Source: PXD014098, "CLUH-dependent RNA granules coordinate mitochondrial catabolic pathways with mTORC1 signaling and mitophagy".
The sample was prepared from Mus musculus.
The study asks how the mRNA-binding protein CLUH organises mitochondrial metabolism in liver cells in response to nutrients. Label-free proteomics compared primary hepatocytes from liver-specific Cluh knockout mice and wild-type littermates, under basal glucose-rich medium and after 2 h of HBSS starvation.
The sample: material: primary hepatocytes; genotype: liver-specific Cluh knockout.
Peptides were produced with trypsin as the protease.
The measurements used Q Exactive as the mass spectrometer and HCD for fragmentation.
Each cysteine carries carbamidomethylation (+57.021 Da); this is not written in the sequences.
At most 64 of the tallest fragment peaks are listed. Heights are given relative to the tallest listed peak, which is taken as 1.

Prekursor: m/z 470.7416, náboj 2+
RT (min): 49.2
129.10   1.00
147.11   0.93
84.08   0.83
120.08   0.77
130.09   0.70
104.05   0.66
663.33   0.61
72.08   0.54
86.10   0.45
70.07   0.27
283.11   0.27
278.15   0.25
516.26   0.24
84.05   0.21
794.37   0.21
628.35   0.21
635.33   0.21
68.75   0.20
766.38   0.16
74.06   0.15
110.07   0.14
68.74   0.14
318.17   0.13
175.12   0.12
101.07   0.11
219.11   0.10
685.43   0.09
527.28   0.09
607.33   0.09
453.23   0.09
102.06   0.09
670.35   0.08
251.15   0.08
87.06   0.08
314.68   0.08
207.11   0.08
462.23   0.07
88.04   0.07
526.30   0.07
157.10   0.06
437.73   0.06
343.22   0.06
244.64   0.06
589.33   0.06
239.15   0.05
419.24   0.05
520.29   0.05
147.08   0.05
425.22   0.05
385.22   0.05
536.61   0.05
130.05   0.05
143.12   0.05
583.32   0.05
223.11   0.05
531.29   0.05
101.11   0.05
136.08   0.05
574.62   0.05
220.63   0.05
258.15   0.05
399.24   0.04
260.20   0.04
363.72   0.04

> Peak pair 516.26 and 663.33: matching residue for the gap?
For a gap of 147.07, the match is phenylalanine (F), with residue mass 147.07.

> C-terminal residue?
K = lysine.

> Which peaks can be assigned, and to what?
| m/z | ion |
|---|---|
| 72.08 | Imm-V |
| 84.05 | Imm-E-H2O |
| 84.08 | Imm-K-NH3 |
| 101.11 | Imm-K |
| 102.06 | Imm-E |
| 104.05 | Imm-M |
| 120.08 | Imm-F |
| 129.10 | y1-H2O |
| 130.09 | y1-NH3 |
| 147.11 | y1 |
| 239.15 | b2-NH3 |
| 278.15 | y2 |
| 385.22 | b3 |
| 425.22 | y3 |
| 462.23 | prec-NH3 2+ |
| 516.26 | b4 |
| 635.33 | a5 |
| 663.33 | b5 |
| 766.38 | a6 |
| 794.37 | b6 |

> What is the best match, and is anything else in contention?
{"VREMFMK": "95%"}

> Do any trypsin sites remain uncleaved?
missed=1; after R2.